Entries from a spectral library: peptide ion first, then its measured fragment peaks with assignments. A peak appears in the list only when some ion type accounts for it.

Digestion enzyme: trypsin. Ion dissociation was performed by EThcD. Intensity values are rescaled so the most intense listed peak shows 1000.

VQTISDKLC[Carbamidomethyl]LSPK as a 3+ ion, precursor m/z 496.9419
228.1340 = 390 <b2>
329.1816 = 463 <b3>
490.9371 = 662 <p-H2O+++>
546.3241 = 538 <c5>
623.3330 = 203 <b11++>
631.3435 = 813 <y11++>
661.3508 = 624 <c6>
680.3676 = 215 <c12++>
701.3769 = 853 <z6>
789.4456 = 1000 <c7>
829.4717 = 643 <z7>
902.5308 = 287 <c8>
944.4969 = 461 <z8>
960.5150 = 283 <y8>
1031.5287 = 198 <z9>
1062.5604 = 411 <c9>
1175.6434 = 288 <c10>
1245.6604 = 564 <b11>
Posterior probability: 99%